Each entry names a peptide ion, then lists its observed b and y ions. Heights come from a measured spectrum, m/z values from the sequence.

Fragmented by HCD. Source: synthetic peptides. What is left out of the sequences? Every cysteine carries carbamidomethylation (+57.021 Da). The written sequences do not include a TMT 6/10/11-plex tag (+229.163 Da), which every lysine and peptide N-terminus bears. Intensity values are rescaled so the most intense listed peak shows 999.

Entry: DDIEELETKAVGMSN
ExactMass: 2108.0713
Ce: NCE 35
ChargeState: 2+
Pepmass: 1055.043
mass_to_charge: [220.093, 345.197, 460.224, 573.308, 702.351, 766.416, 801.935, 831.393, 851.469, 879.980, 935.518, 944.477, 945.500, 989.016, 1036.566, 1073.520, 1165.608, 1174.568, 1278.693, 1407.735, 1536.778, 1649.862]
int: [80, 569, 999, 240, 290, 609, 879, 370, 769, 559, 80, 200, 390, 240, 130, 310, 80, 80, 60, 50, 50, 40]
annotation: ["y2", "b1", "b2", "b3", "b4", "b9^2", "b10^2", "b5", "b11^2", "b12^2", "y7", "b6", "b13^2", "b14^2", "y8", "b7", "y9", "b8", "y10", "y11", "y12", "y13"]

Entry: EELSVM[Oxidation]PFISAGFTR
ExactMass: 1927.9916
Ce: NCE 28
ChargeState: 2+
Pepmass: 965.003
mass_to_charge: [175.119, 359.213, 488.255, 601.339, 638.326, 688.371, 787.440, 934.475, 995.531, 1142.566, 1328.667]
int: [250, 500, 999, 749, 250, 500, 749, 749, 999, 250, 250]
annotation: ["y1", "b1", "b2", "b3", "y6", "b4", "b5", "b6", "y9", "y10", "y12"]

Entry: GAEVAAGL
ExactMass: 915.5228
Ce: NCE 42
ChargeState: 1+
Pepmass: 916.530
mass_to_charge: [189.123, 287.192, 358.229, 487.271, 586.340, 657.377, 728.414]
int: [20, 220, 350, 999, 270, 120, 20]
annotation: ["y2", "b1", "b2", "b3", "b4", "b5", "b6"]

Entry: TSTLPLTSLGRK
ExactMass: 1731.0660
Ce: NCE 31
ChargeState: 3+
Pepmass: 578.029
mass_to_charge: [266.692, 295.203, 331.218, 351.745, 376.276, 395.261, 418.250, 445.785, 502.327, 519.298, 550.853, 589.398, 607.395, 632.382, 657.919, 678.906, 701.435, 729.434, 842.518, 890.562, 943.566, 1003.646, 1030.598, 1100.699]
int: [33, 50, 300, 83, 416, 83, 100, 50, 17, 250, 549, 50, 150, 999, 200, 266, 633, 17, 216, 100, 100, 33, 83, 283]
annotation: ["y2^2", "y3^2", "b1", "y4^2", "y1", "y5^2", "b2", "y6^2", "y7^2", "b3", "y8^2", "y3", "y9^2", "b4", "y10^2", "b11^2", "y11^2", "b5", "b6", "y6", "b7", "y7", "b8", "y8"]